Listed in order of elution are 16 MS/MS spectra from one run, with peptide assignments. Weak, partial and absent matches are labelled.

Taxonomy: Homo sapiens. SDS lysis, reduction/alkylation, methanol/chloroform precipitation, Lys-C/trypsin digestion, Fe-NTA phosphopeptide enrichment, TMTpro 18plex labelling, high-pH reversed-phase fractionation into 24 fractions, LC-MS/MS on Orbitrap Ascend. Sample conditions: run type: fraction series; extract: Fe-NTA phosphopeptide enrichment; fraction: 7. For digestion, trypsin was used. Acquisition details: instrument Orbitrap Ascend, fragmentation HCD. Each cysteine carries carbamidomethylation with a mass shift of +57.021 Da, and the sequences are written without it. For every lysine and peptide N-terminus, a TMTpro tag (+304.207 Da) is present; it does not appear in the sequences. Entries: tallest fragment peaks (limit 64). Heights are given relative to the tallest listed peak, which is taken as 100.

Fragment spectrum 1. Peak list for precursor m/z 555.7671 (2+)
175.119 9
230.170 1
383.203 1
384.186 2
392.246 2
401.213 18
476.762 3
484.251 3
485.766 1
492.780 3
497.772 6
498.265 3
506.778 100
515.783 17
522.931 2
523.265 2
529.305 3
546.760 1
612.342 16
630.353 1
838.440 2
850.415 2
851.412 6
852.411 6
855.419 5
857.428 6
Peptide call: no confident match
Precursor neutral mass: 1109.520 Da

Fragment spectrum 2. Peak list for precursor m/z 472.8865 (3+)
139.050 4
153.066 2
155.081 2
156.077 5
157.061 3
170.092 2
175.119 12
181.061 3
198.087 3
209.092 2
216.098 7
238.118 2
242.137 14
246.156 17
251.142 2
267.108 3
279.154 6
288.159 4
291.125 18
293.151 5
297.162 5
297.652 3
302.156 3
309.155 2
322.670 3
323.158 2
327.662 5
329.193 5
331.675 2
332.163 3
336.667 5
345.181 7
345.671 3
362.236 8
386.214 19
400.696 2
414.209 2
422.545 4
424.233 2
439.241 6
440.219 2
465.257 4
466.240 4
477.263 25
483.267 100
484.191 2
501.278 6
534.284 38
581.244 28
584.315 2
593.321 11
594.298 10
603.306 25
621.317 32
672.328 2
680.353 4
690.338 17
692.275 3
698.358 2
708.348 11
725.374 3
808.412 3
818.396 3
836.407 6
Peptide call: unidentified
Precursor neutral mass: 1415.638 Da

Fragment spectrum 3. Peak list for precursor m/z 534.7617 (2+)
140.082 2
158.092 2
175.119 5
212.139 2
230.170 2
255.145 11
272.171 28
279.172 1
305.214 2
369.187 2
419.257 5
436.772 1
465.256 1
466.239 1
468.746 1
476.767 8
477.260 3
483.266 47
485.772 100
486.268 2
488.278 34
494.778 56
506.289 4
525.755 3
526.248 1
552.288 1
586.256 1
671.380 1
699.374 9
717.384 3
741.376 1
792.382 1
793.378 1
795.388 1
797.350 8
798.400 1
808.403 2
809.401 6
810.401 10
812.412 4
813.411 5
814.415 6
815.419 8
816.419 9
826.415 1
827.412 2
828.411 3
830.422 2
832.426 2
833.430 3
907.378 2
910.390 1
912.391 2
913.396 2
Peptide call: NPGGS[+79.9663]PR (speculative, 30%); alternatively none of these (fair, 70%)
Precursor neutral mass: 1067.509 Da
Peak assignments: prec-H3PO4²⁺ at 485.772 | y2 at 272.171 | y2-NH3 at 255.145 | b5-H3PO4 at 699.374 | b5 at 797.350 | b1 at 419.257 | y1 at 175.119 | prec-H2O²⁺ at 525.755 | y1-NH3 at 158.092 | intact tag at 305.214 | y6-H3PO4 at 552.288 | prec-NH3²⁺ at 526.248

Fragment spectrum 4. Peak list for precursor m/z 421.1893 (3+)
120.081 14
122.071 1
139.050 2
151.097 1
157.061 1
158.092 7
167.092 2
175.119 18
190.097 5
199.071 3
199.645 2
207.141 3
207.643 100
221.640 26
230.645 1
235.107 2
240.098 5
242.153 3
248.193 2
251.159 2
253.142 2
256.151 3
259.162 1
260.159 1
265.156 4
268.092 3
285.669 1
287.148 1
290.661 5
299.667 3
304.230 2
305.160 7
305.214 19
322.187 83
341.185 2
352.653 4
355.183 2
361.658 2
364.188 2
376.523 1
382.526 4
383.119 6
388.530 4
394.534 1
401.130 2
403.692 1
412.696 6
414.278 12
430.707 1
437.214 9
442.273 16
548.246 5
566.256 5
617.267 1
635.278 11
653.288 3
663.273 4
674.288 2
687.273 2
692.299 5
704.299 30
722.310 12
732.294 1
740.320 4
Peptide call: HS[+79.9663]SEDFR (tentative, 55%); alternatively HSS[+79.9663]EDFR (tentative, 45%)
Same sequence; the site is what is uncertain.
From protein: RNA-binding protein 12B (RBM12B, Q8IXT5)
Precursor neutral mass: 1260.546 Da
Peak assignments, assuming the first: y2 at 322.187 | b1²⁺ at 221.640 | intact tag at 305.214 | y1 at 175.119 | b1 at 442.273 | F immonium at 120.081 | y6-H3PO4 at 722.310 | a1 at 414.278 | y5-H2O at 635.278 | y3 at 437.214 | y2-NH3 at 305.160 | y1-NH3 at 158.092 | y4-H2O at 548.246 | y4 at 566.256 | prec-H3PO4³⁺ at 388.530 | b2-H3PO4²⁺ at 256.151 | b3-H3PO4²⁺ at 299.667 | y5 at 653.288 | b4-H3PO4²⁺ at 364.188 | y6-H3PO4²⁺ at 361.658

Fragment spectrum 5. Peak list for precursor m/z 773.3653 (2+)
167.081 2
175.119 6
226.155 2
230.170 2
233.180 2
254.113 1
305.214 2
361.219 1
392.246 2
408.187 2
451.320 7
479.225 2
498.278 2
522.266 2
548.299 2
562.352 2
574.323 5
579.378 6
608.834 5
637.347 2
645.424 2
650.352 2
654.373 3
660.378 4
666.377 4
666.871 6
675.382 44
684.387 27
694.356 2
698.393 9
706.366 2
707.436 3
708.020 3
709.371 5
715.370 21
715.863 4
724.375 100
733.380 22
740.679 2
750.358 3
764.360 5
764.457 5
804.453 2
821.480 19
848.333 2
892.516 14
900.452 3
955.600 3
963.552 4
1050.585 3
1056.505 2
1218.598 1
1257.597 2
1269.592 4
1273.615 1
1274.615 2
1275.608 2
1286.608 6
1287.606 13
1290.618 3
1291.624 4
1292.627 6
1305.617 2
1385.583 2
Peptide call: SSS[+79.9663]SDSIHSVR (tentative, 50%); alternatively SS[+79.9663]SSDSIHSVR (tentative, 40%)
Same sequence; the site is what is uncertain.
From protein: Protein phosphatase Slingshot homolog 1 (SSH1, Q8WYL5)
Precursor neutral mass: 1544.716 Da
Peak assignments, assuming the first: prec-H3PO4²⁺ at 724.375 | y6 at 698.393 | y1 at 175.119 | prec-H2O²⁺ at 764.360 | y8 at 900.452 | b5-H3PO4 at 750.358 | y4 at 498.278 | b3-H3PO4 at 548.299 | intact tag at 305.214 | b1 at 392.246 | y10-H3PO4 at 1056.505 | b5 at 848.333 | y3 at 361.219

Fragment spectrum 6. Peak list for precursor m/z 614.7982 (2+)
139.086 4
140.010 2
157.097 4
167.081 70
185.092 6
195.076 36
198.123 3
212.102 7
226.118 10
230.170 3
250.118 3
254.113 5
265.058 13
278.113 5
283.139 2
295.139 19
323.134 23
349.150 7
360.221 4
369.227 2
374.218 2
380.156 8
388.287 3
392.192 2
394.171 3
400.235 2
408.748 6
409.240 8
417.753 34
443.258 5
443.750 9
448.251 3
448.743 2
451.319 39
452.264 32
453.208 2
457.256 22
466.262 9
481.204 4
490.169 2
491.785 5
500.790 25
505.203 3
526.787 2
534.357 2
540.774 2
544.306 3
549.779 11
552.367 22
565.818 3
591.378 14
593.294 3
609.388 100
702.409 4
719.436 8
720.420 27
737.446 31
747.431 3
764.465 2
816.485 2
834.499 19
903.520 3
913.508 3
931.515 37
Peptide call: none found
Precursor neutral mass: 1227.582 Da

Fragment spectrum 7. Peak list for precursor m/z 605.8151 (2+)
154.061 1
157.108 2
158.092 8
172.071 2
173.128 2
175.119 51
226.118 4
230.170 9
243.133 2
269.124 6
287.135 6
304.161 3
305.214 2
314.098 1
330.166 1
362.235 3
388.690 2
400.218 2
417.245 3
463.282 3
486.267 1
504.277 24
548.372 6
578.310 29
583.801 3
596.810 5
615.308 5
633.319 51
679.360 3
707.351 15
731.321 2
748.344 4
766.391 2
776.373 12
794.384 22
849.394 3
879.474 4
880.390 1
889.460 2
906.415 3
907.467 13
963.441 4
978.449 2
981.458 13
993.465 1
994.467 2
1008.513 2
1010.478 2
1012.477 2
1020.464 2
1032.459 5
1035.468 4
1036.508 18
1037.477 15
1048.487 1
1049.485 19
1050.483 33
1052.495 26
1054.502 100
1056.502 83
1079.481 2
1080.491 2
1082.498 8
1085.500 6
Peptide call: ASDESLER (tentative, 45%); alternatively ASDSELER (speculative, 20%); alternatively none of these (speculative, 35%)
Two adjacent residues could be the other way round.
Precursor neutral mass: 1209.616 Da
Peak assignments, assuming the first: y5 at 633.319 | y1 at 175.119 | b3 at 578.310 | y4 at 504.277 | b5 at 794.384 | b7 at 1036.508 | b4 at 707.351 | b6 at 907.467 | b5-H2O at 776.373 | y1-NH3 at 158.092 | y2-NH3 at 287.135 | prec-H2O²⁺ at 596.810 | y5-H2O at 615.308 | a6 at 879.474 | y6 at 748.344 | y2 at 304.161 | b2 at 463.282 | a4 at 679.360 | y3 at 417.245 | a5 at 766.391 | y1-H2O at 157.108 | b6-H2O at 889.460 | y3-NH3 at 400.218 | intact tag at 305.214 | a7 at 1008.513 | y6-NH3 at 731.321 | internal-LE at 243.133 | y4-H2O at 486.267 | internal-ESL at 330.166

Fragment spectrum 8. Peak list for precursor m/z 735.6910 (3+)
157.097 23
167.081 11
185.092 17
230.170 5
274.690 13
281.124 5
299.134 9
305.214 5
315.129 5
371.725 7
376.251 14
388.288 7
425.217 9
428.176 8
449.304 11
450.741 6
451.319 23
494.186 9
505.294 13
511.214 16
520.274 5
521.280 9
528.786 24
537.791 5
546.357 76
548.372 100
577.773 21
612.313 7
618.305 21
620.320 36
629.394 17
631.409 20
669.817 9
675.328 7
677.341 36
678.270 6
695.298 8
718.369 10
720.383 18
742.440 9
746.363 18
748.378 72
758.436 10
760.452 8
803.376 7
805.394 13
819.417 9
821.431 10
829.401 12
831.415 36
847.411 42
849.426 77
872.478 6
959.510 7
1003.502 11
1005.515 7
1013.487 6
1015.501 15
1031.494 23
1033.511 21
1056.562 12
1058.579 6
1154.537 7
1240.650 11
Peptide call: unassigned
Precursor neutral mass: 2204.051 Da

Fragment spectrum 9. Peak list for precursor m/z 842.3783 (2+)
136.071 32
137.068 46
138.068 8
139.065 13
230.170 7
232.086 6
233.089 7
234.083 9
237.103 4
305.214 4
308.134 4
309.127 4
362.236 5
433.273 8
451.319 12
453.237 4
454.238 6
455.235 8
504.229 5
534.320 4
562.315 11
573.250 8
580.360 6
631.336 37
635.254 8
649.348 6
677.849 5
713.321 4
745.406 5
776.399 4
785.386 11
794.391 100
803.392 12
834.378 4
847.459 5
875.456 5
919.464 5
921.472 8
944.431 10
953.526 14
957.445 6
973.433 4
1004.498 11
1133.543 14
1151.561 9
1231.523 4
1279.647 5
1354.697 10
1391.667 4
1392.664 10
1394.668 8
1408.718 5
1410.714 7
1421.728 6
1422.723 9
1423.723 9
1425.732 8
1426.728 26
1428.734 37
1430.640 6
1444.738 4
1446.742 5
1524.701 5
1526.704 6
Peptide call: no confident match
Precursor neutral mass: 1682.742 Da

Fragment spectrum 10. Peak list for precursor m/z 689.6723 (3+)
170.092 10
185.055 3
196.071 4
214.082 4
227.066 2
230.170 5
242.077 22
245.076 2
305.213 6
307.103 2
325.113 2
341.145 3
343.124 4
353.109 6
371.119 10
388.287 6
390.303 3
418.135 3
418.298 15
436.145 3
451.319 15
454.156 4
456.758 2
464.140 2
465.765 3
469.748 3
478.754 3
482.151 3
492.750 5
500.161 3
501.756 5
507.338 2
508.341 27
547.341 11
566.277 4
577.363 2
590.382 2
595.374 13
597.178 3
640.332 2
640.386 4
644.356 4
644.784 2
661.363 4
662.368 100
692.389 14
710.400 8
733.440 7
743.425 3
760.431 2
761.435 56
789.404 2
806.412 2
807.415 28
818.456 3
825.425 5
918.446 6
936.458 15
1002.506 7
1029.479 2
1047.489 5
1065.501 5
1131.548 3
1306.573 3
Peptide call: no confident match
Precursor neutral mass: 2065.995 Da

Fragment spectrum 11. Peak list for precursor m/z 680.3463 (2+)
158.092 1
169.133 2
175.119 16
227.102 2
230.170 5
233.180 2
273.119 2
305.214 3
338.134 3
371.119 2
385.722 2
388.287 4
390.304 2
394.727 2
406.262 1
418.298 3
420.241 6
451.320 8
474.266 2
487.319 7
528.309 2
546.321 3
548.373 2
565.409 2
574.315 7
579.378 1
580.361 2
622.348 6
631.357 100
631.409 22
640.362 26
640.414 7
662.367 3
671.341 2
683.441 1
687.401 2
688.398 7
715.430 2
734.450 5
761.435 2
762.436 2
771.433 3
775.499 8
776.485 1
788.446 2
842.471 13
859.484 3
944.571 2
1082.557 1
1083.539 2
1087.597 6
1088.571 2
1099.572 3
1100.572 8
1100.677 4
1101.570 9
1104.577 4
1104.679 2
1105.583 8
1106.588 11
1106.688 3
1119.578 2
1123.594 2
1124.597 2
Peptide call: DAT[+79.9663]LTALDR (firm, 99%)
PTMs: phosphorylation on T3
Molecular formula: C48[13C]7H96N13[15N]2O22P
Matched intensity: 46%
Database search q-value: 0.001
From protein: Trifunctional enzyme subunit alpha, mitochondrial (HADHA, P40939)
Precursor neutral mass: 1358.678 Da
Residues the ladder does not order: A2-T3, L4-T5, A6-D8
Peak assignments: prec-H3PO4²⁺ at 631.357 | y1 at 175.119 | y8-H3PO4 at 842.471 | b3-H3PO4 at 574.315 | y6 at 688.398 | b8-H3PO4 at 1087.597 | b1 at 420.241 | intact tag at 305.214 | b6-H3PO4 at 859.484 | y7-H3PO4 at 771.433 | y4 at 474.266 | b4-H3PO4 at 687.401 | prec-H2O²⁺ at 671.341 | y2-NH3 at 273.119 | b5-H3PO4 at 788.446 | y1-NH3 at 158.092

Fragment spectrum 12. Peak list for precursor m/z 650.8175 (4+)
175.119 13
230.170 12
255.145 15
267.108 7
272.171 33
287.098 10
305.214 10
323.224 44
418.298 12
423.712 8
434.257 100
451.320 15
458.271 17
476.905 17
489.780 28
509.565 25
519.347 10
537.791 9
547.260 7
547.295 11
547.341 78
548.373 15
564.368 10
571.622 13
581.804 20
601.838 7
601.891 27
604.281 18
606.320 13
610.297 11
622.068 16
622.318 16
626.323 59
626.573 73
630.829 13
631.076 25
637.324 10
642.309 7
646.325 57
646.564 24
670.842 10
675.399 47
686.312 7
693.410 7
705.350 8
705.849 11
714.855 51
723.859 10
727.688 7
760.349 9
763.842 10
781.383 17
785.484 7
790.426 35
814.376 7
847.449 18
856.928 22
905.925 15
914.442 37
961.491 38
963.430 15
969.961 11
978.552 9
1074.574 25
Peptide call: not identified
Precursor neutral mass: 2599.241 Da

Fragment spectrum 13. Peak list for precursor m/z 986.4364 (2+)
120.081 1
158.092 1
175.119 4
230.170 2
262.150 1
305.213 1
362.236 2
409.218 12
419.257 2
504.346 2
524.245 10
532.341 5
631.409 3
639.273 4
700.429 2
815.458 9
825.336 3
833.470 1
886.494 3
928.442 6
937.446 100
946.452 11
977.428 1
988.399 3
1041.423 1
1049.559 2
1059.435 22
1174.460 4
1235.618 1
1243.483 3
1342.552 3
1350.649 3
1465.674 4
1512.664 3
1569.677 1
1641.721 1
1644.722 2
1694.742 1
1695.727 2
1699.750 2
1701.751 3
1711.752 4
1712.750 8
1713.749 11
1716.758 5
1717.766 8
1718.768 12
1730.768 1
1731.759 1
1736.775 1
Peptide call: GGLVS[+79.9663]DAYGEDDFSR (firm, 99%)
PTMs: phosphorylation on S5
Molecular formula: C75[13C]7H124N19[15N]2O33P
Matched intensity: 72%
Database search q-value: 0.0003
From protein: SAP30-binding protein (SAP30BP, Q9UHR5)
Precursor neutral mass: 1970.858 Da
Residues the ladder does not order: G9-E10
Peak assignments: prec-H3PO4²⁺ at 937.446 | y9 at 1059.435 | y3 at 409.218 | y4 at 524.245 | b6-H3PO4 at 815.458 | b3 at 532.341 | y10 at 1174.460 | y5 at 639.273 | y1 at 175.119 | b12-H3PO4 at 1465.674 | y7 at 825.336 | b11-H3PO4 at 1350.649 | y11-H3PO4 at 1243.483 | y12-H3PO4 at 1342.552 | b4 at 631.409 | b7-H3PO4 at 886.494 | y8 at 988.399 | y14-H3PO4 at 1512.664 | b5-H3PO4 at 700.429 | b8-H3PO4 at 1049.559 | b2 at 419.257 | a3 at 504.346 | b1 at 362.236 | y9-H2O at 1041.423 | b10-H3PO4 at 1235.618 | F immonium at 120.081 | y2 at 262.150 | prec-H2O²⁺ at 977.428 | intact tag at 305.213 | y1-NH3 at 158.092

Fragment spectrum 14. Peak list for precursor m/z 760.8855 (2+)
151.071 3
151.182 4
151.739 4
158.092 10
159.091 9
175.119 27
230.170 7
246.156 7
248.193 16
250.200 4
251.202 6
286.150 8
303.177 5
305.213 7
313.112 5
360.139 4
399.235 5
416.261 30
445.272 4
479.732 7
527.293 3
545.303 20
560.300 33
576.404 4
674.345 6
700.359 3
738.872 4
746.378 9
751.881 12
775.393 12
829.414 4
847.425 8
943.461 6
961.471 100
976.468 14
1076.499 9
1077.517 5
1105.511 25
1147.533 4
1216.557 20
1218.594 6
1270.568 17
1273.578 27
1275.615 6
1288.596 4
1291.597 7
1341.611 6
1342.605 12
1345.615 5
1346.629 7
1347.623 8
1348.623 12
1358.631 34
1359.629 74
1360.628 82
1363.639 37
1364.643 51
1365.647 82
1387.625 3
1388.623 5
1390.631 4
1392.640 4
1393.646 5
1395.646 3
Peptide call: none found
Precursor neutral mass: 1519.756 Da

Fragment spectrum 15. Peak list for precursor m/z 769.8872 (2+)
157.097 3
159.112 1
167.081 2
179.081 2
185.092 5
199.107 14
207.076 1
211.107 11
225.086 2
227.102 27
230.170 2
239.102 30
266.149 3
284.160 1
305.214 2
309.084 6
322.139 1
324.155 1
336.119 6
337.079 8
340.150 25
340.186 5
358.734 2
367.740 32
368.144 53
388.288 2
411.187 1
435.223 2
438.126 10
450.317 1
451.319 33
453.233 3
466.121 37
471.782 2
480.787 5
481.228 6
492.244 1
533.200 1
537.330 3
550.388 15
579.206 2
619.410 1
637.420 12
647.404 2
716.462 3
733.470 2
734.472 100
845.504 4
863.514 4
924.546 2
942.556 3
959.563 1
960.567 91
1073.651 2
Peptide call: not identified
Precursor neutral mass: 1537.760 Da

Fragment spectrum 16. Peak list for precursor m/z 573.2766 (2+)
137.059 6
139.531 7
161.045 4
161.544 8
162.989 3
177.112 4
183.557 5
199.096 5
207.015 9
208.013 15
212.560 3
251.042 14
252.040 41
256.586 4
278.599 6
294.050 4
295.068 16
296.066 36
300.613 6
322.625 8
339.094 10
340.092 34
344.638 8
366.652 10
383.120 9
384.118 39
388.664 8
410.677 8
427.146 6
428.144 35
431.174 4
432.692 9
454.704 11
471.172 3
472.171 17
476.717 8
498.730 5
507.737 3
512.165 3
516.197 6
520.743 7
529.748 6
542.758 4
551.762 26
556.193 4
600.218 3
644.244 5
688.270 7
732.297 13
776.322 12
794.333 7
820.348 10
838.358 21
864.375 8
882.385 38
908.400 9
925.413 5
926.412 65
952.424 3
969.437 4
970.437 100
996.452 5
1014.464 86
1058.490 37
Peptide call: unknown
Precursor neutral mass: 1144.539 Da